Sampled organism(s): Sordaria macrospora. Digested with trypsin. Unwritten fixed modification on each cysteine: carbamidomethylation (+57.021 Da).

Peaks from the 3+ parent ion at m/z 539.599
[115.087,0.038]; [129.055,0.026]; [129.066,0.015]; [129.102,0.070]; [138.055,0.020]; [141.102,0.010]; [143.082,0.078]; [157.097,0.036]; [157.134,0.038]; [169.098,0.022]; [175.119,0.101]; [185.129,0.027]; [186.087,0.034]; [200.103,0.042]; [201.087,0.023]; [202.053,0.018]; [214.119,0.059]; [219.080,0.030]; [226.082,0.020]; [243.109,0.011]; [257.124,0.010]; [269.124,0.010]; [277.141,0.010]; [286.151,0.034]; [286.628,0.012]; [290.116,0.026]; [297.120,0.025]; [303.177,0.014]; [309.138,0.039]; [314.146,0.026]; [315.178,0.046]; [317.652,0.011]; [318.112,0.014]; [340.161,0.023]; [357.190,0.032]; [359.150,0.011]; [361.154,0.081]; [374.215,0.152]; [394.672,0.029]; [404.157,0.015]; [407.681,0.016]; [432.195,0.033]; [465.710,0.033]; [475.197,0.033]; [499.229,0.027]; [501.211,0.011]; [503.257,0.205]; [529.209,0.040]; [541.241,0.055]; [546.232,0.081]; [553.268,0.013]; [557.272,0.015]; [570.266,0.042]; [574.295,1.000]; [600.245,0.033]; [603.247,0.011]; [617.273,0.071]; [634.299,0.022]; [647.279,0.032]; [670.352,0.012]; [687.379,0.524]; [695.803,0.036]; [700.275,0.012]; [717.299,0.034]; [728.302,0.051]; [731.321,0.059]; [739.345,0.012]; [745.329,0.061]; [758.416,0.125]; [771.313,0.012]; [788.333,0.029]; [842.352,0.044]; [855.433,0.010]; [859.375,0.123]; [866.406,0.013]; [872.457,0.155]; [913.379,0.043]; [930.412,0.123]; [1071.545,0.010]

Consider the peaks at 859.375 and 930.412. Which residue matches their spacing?
They sit 71.037 apart, and that matches alanine (A) (residue mass 71.037).

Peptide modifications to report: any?
Yes. Present: oxidation on M4.

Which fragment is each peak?
175.119 y1 +R, 303.177 y2 +Q, 374.215 y3 +A, 503.257 y4 +E, 574.295 y5 +A, 687.379 y6 +I, 758.416 y7 +A, 872.457 y8 +N, 1071.545 y10 +AQ, 143.082 b2 +AA, 214.119 b3 +A, 361.154 b4 +M[Oxidation], 432.195 b5 +A, 546.232 b6 +N, 617.273 b7 +A, 745.329 b8 +Q, 859.375 b9 +N, 930.412 b10 +A, 286.151 y2-NH3, 357.190 y3-NH3, 557.272 y5-NH3, 670.352 y6-NH3, 855.433 y8-NH3, 529.209 b6-NH3, 600.245 b7-NH3, 728.302 b8-NH3, 842.352 b9-NH3, 866.406 b10-CH4SO, 913.379 b10-NH3, 115.087 a2, 157.134 internal AI-CO, 185.129 internal AI, 186.087 internal AN, 200.103 internal AQ, 201.087 internal AE, 219.080 internal AM[Oxidation], 243.109 internal QN, 257.124 internal ANA, 290.116 internal AAM[Oxidation], 314.146 internal NAQ, 404.157 internal AM[Oxidation]AN

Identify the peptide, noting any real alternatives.
#1 AAAM[Oxidation]ANAQNAIAEAQR (confident)